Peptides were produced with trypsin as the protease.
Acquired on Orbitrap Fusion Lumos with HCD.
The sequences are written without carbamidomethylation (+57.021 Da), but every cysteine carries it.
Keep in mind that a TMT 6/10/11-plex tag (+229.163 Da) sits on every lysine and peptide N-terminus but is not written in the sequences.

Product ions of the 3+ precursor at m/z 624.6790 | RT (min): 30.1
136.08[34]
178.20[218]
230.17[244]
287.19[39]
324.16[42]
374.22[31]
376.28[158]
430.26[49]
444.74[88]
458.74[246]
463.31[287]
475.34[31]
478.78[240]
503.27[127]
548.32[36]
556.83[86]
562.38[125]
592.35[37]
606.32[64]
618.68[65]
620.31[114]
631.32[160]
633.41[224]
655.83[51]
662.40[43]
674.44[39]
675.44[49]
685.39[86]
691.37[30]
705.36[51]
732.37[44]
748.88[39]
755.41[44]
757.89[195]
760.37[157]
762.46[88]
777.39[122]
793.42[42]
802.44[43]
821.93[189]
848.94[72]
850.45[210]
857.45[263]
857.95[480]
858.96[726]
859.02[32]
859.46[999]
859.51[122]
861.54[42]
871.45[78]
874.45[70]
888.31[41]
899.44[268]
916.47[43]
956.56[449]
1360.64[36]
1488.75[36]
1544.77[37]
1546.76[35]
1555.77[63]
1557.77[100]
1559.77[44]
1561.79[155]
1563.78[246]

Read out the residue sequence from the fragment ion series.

The 3+ precursor at m/z 624.6790 corresponds to a neutral mass of 1871.015 Da.

y-ion series, C-terminus onward, starting at 19.018 (water plus a proton):
y1 376.28: +357.26 = K(+229.16)
y2 463.31: +87.03 = S
y3 562.38: +99.07 = V
y4 633.41: +71.03 = A
y5 762.46: +129.05 = E
y6 859.51: +97.05 = P
y7 956.56: +97.05 = P
From the last y ion to the whole peptide (MH+): 915.46 = a gap that this step does not resolve

b ladder (N-terminus first), start = proton (1.007):
b1 287.19: +286.18 = G with the terminal +229.16
b2 374.22: +87.03 = S
b3 503.27: +129.05 = E
b4 631.32: +128.05 = Q
b5 760.37: +129.05 = E
b6 916.47: +156.10 = R

The peptide that matches is GSEQERPPEAVSK, with a calculated mass of 1871.015 Da.

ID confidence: confident, 99%
Marked peaks: 230.17 (cleaved tag) | 287.19 (b1) | 324.16 (int PPE) | 374.22 (b2) | 376.28 (y1) | 430.26 (y6^2) | 458.74 (b6^2) | 463.31 (y2) | 478.78 (y7^2) | 503.27 (b3) | 548.32 (y8-NH3^2) | 556.83 (y8^2) | 562.38 (y3) | 618.68 (p-H2O^3) | 620.31 (b9^2) | 631.32 (b4) | 633.41 (y4) | 655.83 (b10^2) | 685.39 (y10^2) | 705.36 (b11^2) | 732.37 (a5) | 748.88 (b12^2) | 760.37 (b5) | 762.46 (y5) | 793.42 (y12^2) | 859.51 (y6) | 899.44 (b6-NH3) | 916.47 (b6) | 956.56 (y7)